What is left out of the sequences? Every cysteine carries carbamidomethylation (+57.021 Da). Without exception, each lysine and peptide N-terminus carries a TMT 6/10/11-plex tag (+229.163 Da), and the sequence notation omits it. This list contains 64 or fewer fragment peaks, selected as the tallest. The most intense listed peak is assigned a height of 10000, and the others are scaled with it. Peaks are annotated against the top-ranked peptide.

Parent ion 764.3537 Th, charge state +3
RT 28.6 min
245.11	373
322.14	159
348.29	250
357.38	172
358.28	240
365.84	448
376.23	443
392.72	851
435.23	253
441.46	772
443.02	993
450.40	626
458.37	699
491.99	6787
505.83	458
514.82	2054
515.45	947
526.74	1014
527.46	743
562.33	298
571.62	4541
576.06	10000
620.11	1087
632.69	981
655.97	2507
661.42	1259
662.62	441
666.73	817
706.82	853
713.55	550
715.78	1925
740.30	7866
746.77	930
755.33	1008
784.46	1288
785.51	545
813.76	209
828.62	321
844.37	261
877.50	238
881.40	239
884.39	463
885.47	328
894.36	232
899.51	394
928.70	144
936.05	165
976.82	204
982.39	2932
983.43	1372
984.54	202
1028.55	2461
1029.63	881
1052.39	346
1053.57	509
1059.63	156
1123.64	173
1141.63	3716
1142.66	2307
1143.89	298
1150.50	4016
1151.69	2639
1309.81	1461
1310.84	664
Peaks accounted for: 435.23: y3 | 661.42: y5 | 982.39: y8 | 491.99: y8²⁺ | 1053.57: y9 | 1150.50: y10 | 576.06: y10²⁺ | 632.69: y11²⁺ | 458.37: b2 | 713.55: b5 | 784.46: b6 | 392.72: b6²⁺ | 899.51: b7 | 1028.55: b8 | 514.82: b8²⁺ | 1141.63: b9 | 571.62: b9²⁺ | 620.11: b10²⁺ | 1309.81: b11 | 365.84: y6-H3PO4²⁺ | 884.39: y8-H3PO4 | 526.74: y10-H3PO4²⁺ | 881.40: b7-H2O | 1123.64: b9-H2O | 562.33: b9-H2O²⁺ | 443.02: y8-H3PO4²⁺ or y7²⁺ | 662.62: y5 isotope | 785.51: b6 isotope | 983.43: y8 isotope | 1029.63: b8 isotope | 1142.66: b9 isotope | 1151.69: y10 isotope | 1310.84: b11 isotope
Assignment: DLPTGADELPAPGS[Phospho]PEMER (confident, 99%)
Modified residues: phosphorylation on S14; Calculated mass: 2290.0391 Da; Bond coverage: 10 of 18; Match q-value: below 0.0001; From protein: Phosphoinositide 3-kinase regulatory subunit 6 (PIK3R6, Q5UE93); Protein positions: 345-363; Species: Homo sapiens; Observed mass: 2290.039 Da; Order not fixed by the main ion series: D1-L2, P3-G5, P12-S14, P15-E16, M17-R19

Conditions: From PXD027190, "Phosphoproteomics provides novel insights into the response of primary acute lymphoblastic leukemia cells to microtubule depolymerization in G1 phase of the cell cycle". Origin (species): Homo sapiens. Sample details: strain: ALL-5 primary acute lymphoblastic leukemia cells; material: cells (G1 phase, elutriated); health: acute lymphoblastic leukemia; medium: Iscove's Modified Dulbecco's Medium with supplements; extract: phosphopeptide enriched (TiO2 and Fe-NTA). Peptides were produced with trypsin as the protease. The peptides were measured on Orbitrap Fusion Lumos. The fragment scans are low resolution (about ±0.5 m/z).